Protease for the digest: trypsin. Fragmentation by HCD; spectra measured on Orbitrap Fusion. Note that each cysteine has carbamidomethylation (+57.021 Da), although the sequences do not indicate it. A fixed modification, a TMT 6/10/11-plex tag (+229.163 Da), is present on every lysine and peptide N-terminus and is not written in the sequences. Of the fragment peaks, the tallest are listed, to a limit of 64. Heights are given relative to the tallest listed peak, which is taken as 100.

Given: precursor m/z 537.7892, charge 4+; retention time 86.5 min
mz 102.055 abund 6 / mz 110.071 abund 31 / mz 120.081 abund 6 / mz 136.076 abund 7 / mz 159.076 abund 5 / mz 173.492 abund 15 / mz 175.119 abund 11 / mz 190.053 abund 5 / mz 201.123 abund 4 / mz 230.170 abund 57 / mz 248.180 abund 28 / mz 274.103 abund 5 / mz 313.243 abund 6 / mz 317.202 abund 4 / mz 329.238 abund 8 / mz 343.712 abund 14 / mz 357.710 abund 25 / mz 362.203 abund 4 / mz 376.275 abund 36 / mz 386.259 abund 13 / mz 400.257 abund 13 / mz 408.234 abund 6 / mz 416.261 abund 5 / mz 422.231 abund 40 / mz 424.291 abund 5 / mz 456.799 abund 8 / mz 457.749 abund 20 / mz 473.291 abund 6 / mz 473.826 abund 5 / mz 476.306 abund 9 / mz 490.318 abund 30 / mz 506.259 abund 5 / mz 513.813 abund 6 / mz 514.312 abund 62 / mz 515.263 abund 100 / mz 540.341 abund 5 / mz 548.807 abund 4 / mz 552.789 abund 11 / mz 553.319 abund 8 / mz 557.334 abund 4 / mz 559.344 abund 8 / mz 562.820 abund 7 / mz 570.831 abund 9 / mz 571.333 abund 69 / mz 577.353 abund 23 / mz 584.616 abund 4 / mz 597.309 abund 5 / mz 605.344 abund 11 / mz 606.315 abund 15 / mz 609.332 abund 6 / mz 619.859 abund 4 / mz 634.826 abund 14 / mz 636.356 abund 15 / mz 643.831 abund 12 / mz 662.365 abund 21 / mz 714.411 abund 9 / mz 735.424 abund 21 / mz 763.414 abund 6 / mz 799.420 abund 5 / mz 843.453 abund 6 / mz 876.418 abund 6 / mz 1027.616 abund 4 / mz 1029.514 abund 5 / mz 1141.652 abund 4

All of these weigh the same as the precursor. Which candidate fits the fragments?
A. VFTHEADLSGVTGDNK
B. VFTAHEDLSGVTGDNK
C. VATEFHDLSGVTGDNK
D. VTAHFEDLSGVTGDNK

Selected: A, VFTHEADLSGVTGDNK. How many b and y ions match? 16 for A, 12 for B, 10 for C and 10 for D.

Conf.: 99%
Marked peaks:
imm(E)	102.055
imm(H)	110.071
imm(F)	120.081
internal-TG	159.076
internal-LS	201.123
tag ion	230.170
internal-TGD	274.103
b1	329.238
b4++	357.710
y1	376.275
b5++	422.231
b6++	457.749
y2-NH3	473.291
b2	476.306
y2	490.318
b7-H2O++	506.259
b7++	515.263
b3-H2O	559.344
b3	577.353
y3	605.344
b9-H2O++	606.315
b10-H2O++	634.826
b10++	643.831
y4	662.365
b4	714.411
y5	763.414
b5	843.453
b7	1029.514